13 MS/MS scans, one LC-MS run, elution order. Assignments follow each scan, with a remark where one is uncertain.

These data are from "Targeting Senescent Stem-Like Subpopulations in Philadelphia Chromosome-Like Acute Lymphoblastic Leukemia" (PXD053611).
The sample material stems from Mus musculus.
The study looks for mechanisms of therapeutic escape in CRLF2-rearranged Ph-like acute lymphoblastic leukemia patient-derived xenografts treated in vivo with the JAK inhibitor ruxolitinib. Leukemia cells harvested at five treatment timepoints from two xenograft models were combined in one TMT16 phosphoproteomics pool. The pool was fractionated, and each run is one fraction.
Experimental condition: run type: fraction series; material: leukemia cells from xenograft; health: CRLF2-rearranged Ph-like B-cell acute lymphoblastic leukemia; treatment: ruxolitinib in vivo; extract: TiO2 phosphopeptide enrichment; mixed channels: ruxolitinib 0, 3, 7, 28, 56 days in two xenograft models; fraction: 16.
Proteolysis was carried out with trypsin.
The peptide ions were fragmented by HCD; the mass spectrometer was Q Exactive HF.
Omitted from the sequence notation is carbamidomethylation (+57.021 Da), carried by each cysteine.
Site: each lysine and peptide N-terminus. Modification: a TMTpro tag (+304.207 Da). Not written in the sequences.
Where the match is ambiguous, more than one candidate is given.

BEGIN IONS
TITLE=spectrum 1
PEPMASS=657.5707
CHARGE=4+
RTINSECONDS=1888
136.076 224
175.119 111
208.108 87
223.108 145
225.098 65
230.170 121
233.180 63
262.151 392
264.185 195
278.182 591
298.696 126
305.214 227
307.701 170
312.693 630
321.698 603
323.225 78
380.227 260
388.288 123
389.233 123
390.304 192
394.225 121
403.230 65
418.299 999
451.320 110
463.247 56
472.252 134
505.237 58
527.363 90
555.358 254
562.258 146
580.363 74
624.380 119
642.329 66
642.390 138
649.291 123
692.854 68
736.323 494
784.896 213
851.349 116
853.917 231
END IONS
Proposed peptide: LHSYS(ph)SPSTKN(deam)SSGGGESR (prob. 90%)
Peaks accounted for: 136.08 Imm-Y, 175.12 y1, 225.10 int. HS, 262.15 y2, 278.18 b2^2+, 305.21 whole tag, 312.69 b3-18^2+, 321.70 b3^2+, 390.30 a1, 394.23 b4-18^2+, 403.23 b4^2+, 418.30 b1, 505.24 y5, 527.36 a2, 555.36 b2, 562.26 y6, 624.38 b3-18, 642.33 y10^2+, 642.39 b3, 649.29 y7, 692.85 y11^2+, 736.32 y8, 784.90 y13^2+, 851.35 y9

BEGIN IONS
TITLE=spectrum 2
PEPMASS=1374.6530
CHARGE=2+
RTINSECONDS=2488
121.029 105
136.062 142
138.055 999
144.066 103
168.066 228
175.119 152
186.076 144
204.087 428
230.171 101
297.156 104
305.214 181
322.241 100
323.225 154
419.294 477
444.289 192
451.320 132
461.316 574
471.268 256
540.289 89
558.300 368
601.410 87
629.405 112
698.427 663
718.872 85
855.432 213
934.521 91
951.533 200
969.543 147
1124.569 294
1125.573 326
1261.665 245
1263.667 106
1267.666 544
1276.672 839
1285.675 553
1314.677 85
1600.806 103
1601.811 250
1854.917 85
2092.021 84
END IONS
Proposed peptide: RPAS(ph)PSS(ph)PEHLPATPAESPAQR as its M+1 isotope (prob. 45%) or RPAS(ph)PS(ph)SPEHLPATPAESPAQR as its M+1 isotope (prob. 30%) or RPAS(ph)PSSPEHLPAT(ph)PAESPAQR as its M+1 isotope (prob. 5%) or RPASPS(ph)S(ph)PEHLPATPAESPAQR as its M+1 isotope (prob. 5%) or other (prob. 15%)
The peaks do not settle the modification site.
Peaks accounted for for the first candidate: 175.12 y1, 297.16 int. PAQ, 305.21 whole tag, 461.32 b1, 471.27 y4, 540.29 y5-18, 558.30 y5, 601.41 a3, 629.41 b3, 698.43 b4-98, 855.43 y8, 1124.57 y11, 1125.57 y11 M+1, 1600.81 y15, 1601.81 y15 M+1, 2092.02 b17-98

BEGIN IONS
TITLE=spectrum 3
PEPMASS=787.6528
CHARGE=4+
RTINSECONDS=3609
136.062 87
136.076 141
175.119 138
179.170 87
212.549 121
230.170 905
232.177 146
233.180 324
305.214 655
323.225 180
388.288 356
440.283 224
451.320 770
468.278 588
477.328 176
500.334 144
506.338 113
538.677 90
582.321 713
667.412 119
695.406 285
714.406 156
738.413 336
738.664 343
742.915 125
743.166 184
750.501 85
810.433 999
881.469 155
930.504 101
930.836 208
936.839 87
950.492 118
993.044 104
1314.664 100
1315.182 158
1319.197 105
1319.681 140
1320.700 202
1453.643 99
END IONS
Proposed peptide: YNLDAS(ph)EEEDS(ph)NKKK as its M+1 isotope (prob. 98%)
Peaks accounted for: 136.08 Imm-Y, 305.21 whole tag, 440.28 a1, 451.32 y1, 468.28 b1, 477.33 y4^3+, 582.32 b2, 667.41 a3, 695.41 b3, 810.43 b4, 881.47 b5, 950.49 b6-98

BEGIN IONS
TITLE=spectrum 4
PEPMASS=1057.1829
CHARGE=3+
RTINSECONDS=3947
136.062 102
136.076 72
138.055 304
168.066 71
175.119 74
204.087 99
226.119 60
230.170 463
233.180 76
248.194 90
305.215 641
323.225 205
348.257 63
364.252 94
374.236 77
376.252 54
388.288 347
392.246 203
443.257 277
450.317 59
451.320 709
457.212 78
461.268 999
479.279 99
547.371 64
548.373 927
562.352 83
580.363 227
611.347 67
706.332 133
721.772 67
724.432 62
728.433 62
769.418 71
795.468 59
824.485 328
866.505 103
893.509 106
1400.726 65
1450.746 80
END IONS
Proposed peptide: SSPT(ph)QSLSNSNEKES(ph)PFEK as its M+1 isotope (prob. 30%) or SSPTQS(ph)LSNSNEKES(ph)PFEK as its M+1 isotope (prob. 25%) or SS(ph)PTQSLSNSNEKES(ph)PFEK as its M+1 isotope (prob. 25%) or other (prob. 20%)
The peaks do not settle the modification site.
Peaks accounted for for the first candidate: 305.22 whole tag, 364.25 a1, 392.25 b1, 451.32 y1, 461.27 b2-18, 479.28 b2, 562.35 y2-18, 580.36 y2, 824.49 y4, 893.51 y5-98

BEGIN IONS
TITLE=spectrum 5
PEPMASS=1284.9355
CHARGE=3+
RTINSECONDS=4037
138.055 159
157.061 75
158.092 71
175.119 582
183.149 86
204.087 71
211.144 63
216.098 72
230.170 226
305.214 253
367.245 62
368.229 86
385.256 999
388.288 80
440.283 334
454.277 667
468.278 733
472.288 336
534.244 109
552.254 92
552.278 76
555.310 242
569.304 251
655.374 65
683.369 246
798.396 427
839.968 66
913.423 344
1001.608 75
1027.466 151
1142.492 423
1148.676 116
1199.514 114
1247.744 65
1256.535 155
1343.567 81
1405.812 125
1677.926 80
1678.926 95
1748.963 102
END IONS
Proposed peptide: YSQDDNDGGSSSSGASSVAGSQGTVFKDS(ph)PLR as its M+1 isotope (prob. 99%)
Peaks accounted for: 158.09 y1-17, 175.12 y1, 183.15 int. PL-28, 211.14 int. PL, 216.10 int. SQ, 305.21 whole tag, 367.25 y3-18, 368.23 y3-17, 385.26 y3, 440.28 a1, 454.28 y4-98, 468.28 b1, 534.24 y4-18, 552.25 y4, 555.31 b2, 569.30 y5-98, 655.37 a3, 683.37 b3, 798.40 b4, 913.42 b5, 1001.61 y6-98, 1027.47 b6, 1142.49 b7, 1148.68 y7-98, 1199.51 b8, 1247.74 y8-98, 1256.54 b9, 1343.57 b10, 1405.81 y10-98, 1677.93 y13-98, 1678.93 y13-98 M+1, 1748.96 y14-98

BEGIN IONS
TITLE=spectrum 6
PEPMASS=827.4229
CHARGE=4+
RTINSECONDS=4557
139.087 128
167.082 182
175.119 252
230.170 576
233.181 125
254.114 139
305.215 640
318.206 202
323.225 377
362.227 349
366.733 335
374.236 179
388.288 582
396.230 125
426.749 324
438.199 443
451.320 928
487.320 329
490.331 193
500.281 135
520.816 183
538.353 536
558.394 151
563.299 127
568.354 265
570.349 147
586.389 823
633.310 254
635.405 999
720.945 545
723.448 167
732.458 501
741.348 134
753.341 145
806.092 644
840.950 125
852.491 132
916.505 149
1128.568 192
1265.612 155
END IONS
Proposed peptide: S(ph)LVHEVGKPPQDVTDDS(ph)PPSK as its M+2 isotope (prob. 95%)
Peaks accounted for: 305.22 whole tag, 318.21 y3^2+, 362.23 b4-98^2+, 366.73 y4^2+, 426.75 b5-98^2+, 438.20 int. PPQD, 451.32 y1, 487.32 b2-98, 490.33 int. GK, 538.35 y2, 586.39 b3-98, 635.41 y3, 720.95 b8-98^2+, 723.45 b4-98, 732.46 y4, 852.49 b5-98, 916.51 y6-98, 1128.57 y15^2+

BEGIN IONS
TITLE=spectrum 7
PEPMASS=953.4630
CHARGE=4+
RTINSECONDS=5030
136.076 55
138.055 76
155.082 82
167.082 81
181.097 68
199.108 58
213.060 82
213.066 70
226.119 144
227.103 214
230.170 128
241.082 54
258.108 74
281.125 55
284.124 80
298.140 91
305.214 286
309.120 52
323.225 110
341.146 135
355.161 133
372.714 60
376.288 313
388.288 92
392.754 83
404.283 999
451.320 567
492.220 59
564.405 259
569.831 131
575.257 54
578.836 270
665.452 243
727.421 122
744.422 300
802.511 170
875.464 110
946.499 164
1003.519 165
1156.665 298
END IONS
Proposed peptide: VPQDMAGPEALS(ph)PNM(ox)CQEPTVPQEHTLK as its M+2 isotope (prob. 65%) or VPQDMAGP(ox)EALS(ph)PNMCQEPTVPQEHTLK as its M+2 isotope (prob. 10%) or VPQDMAGPEALS(ph)P(ox)NMCQEPTVPQEHTLK as its M+2 isotope (prob. 10%) or other (prob. 15%)
The peaks do not settle the modification site.
Peaks accounted for for the first candidate: 155.08 int. GP, 181.10 int. PT-18, 199.11 int. PT, 226.12 int. PQ, 227.10 int. PE, 258.11 int. QE, 284.12 int. GPE, 298.14 int. PEA, 305.21 whole tag, 341.15 int. PQD, 355.16 int. QEP, 376.29 a1, 392.75 y4-18^2+, 404.28 b1, 451.32 y1, 492.22 int. PQEH, 564.41 y2, 569.83 y7-18^2+, 578.84 y7^2+, 665.45 y3, 727.42 y10^2+, 744.42 b4, 802.51 y4, 875.46 b5, 946.50 b6, 1003.52 b7, 1156.67 y7

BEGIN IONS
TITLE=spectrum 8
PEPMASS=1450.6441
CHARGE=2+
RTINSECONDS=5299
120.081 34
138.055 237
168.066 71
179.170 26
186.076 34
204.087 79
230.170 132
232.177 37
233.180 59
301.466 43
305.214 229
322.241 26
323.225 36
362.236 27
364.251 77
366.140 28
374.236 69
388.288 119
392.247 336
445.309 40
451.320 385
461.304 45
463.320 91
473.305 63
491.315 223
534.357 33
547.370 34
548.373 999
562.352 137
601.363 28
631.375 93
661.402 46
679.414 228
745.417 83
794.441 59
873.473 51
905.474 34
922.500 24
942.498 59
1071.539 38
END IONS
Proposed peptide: SVAS(ph)NQSEMEYS(ph)SLQDMPK as its M+1 isotope (prob. 35%) or SVAS(ph)NQSEMEYSS(ph)LQDMPK as its M+1 isotope (prob. 30%) or SVAS(ph)NQS(ph)EMEYSSLQDMPK as its M+1 isotope (prob. 20%) or SVAS(ph)NQSEMEY(ph)SSLQDMPK as its M+1 isotope (prob. 10%)
The peaks do not settle the modification site.
Peaks accounted for for the first candidate: 305.21 whole tag, 364.25 a1, 392.25 b1, 451.32 y1, 463.32 a2, 473.31 b2-18, 491.32 b2, 534.36 a3, 548.37 y2, 562.35 b3, 631.38 b4-98, 661.40 y3-18, 679.41 y3, 745.42 b5-98, 794.44 y4, 873.47 b6-98, 905.47 y5-17, 922.50 y5

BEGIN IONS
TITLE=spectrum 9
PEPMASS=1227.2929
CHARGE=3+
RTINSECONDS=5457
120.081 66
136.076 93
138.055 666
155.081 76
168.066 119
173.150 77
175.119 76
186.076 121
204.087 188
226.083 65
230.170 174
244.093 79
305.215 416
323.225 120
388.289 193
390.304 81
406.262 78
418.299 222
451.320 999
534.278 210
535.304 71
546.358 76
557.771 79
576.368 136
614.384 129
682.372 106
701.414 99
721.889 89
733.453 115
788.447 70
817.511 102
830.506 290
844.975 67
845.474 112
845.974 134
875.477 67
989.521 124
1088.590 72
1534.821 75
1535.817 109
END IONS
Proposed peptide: TEFSGSNSSSETVLSSSAQDITAVNSSSYK as its M+1 isotope (prob. 85%) or other (prob. 15%)
Peaks accounted for: 120.08 Imm-F, 136.08 Imm-Y, 305.22 whole tag, 406.26 b1, 451.32 y1, 535.30 b2, 614.38 y2, 682.37 b3, 701.41 y3, 788.45 y4, 875.48 y5, 989.52 y6, 1088.59 y7

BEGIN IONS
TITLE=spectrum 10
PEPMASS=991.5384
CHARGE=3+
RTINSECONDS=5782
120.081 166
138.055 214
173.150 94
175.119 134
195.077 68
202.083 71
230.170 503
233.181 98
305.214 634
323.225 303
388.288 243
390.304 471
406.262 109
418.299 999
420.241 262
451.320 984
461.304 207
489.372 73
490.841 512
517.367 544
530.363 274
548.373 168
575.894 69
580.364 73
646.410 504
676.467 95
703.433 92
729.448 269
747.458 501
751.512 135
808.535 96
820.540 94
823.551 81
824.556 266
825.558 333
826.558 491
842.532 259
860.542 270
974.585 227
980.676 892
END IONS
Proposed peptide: IVETINS(ph)DSDSEFGIPKK as its M+1 isotope (prob. 35%) or IVETINSDS(ph)DSEFGIPKK as its M+1 isotope (prob. 35%) or IVETINSDSDS(ph)EFGIPKK as its M+1 isotope (prob. 25%)
The peaks do not settle the modification site.
Peaks accounted for for the first candidate: 120.08 Imm-F, 305.21 whole tag, 390.30 a1, 418.30 b1, 451.32 y1, 489.37 a2, 490.84 y3^2+, 517.37 b2, 530.36 int. PK, 575.89 y5^2+, 646.41 b3, 729.45 b4-18, 747.46 b4, 842.53 b5-18, 860.54 b5, 974.59 b6, 980.68 y3

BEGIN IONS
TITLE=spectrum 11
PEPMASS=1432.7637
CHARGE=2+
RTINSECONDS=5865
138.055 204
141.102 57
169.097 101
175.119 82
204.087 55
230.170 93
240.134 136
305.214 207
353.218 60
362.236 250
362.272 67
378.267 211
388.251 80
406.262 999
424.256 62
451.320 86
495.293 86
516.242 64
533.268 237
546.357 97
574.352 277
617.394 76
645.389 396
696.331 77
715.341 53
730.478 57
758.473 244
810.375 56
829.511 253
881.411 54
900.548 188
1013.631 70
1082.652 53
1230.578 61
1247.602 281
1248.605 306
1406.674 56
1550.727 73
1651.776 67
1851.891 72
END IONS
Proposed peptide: TPAALAALSLTGSGTPPTAANYPSSSR as its M+1 isotope (prob. 99%)
Peaks accounted for: 141.10 int. PA-28, 169.10 int. PA, 175.12 y1, 240.13 int. PAA, 305.21 whole tag, 353.22 int. PAAL, 378.27 a1, 406.26 b1, 424.26 int. PAALA, 495.29 int. PAALAA, 516.24 y5-17, 533.27 y5, 546.36 a3, 574.35 b3, 617.39 a4, 645.39 b4, 696.33 y6, 730.48 a5, 758.47 b5, 810.38 y7, 829.51 b6, 881.41 y8, 900.55 b7, 1013.63 b8, 1082.65 b9-18, 1230.58 y12-17, 1247.60 y12, 1248.61 y12 M+1

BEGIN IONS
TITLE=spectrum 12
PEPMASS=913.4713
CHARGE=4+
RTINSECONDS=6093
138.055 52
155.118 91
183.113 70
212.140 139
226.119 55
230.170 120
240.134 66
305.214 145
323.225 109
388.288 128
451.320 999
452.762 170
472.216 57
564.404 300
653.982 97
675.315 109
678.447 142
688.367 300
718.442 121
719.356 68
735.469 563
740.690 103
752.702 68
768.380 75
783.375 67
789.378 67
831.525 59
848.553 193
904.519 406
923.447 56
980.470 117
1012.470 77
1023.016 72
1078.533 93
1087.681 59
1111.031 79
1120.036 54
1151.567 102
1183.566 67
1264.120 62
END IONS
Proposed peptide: RITNDAREDEM(ox)EENLTQVGS(ph)ILGNLK as its M+1 isotope (prob. 85%) or other (prob. 15%)
Peaks accounted for: 305.21 whole tag, 451.32 y1, 452.76 b5^2+, 472.22 int. DARE, 564.40 y2, 675.32 b14^3+, 678.45 y3, 688.37 b9^2+, 718.44 y4-17, 735.47 y4, 789.38 b17^3+, 831.53 y5-17, 848.55 y5, 904.52 b5, 1012.47 b14^2+, 1087.68 y8-98, 1111.03 b16-17^2+, 1183.57 b17^2+

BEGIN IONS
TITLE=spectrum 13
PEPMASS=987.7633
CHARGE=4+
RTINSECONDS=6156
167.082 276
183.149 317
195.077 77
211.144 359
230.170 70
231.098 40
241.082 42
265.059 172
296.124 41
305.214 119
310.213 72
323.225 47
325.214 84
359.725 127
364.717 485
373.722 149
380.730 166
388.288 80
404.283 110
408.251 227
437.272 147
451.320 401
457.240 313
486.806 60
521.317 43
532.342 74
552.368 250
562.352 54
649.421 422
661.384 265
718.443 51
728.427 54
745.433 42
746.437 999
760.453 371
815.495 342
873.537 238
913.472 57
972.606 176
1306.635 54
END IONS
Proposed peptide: VQEVLVSAEEETEHPGNSATEALPLVPS(ph)PTK as its M+1 isotope (prob. 90%)
Peaks accounted for: 183.15 int. LP-28, 211.14 int. LP, 231.10 int. ET, 265.06 int. PS(ph), 305.21 whole tag, 310.21 int. PLV, 325.21 y3^2+, 359.73 y4-98^2+, 404.28 b1, 408.25 y5-98^2+, 451.32 y1, 457.24 y5^2+, 532.34 b2, 552.37 y2, 649.42 y3, 661.38 b3, 718.44 y4-98, 760.45 b4, 815.50 y5-98, 873.54 b5, 913.47 y5, 972.61 b6, 1306.64 b22^2+